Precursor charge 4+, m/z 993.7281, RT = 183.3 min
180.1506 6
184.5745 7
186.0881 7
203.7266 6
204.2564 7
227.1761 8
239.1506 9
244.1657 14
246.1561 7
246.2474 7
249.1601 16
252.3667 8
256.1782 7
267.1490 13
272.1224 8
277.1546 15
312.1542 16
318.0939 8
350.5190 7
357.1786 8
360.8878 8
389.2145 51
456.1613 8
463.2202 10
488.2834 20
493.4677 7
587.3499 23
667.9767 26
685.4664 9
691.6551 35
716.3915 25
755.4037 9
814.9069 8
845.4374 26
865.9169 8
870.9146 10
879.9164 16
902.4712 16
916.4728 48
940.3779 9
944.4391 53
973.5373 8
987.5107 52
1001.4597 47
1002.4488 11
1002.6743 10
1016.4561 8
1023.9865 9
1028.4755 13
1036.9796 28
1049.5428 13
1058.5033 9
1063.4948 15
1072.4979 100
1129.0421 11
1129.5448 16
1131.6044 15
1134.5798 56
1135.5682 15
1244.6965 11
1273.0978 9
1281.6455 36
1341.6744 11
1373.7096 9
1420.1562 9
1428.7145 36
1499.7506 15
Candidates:
#1 LYADSKGENIIHGSDSAENAAIESAFFFAAEEVVRVD [99%]
Modified residues: none
Molecular formula: C175H263N45O61
Theoretical neutral mass: 3970.8861 Da
Mass error: -0.7 ppm
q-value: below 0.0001
Organism: Chlorobaculum tepidum
Neutral mass: 3970.883 Da
Stretches of unproven order: L1-Y2, A3-D4, S5-H12, G13-A17, E23-S24, R35-D37
What each peak is: internal NA (186.0881), internal II (227.1761), a(2) (249.1601), internal VR (256.1782), internal AAE (272.1224), b(2) (277.1546), internal ENI (357.1786), y(3) (389.2145), b(4) (463.2202), y(4) (488.2834), y(5) (587.3499), b(19)^3 (667.9767), b(20)^3 (691.6551), y(6) (716.3915), y(7) (845.4374), b(17)-18^2 (870.9146), b(17)^2 (879.9164), y(8) (916.4728), b(18)^2 (944.4391), y(9) (987.5107), b(19)^2 (1001.4597), b(20)-17^2 (1028.4755), b(20)^2 (1036.9796), b(21)-18^2 (1063.4948), b(21)^2 (1072.4979), b(22)^2 (1129.0421), b(22)^2 iso1 (1129.5448), y(10) (1134.5798), y(11) (1281.6455), b(12) (1341.6744), y(12) (1428.7145), y(13) (1499.7506)

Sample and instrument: Source organism: Chlorobaculum tepidum TLS. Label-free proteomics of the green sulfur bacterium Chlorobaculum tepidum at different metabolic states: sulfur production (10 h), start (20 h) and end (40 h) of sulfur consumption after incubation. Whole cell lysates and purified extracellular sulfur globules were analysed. The sample: material: whole cell lysate; time: 40 hours post incubation. Digestion protease: trypsin. The technique used to fragment the peptides was HCD.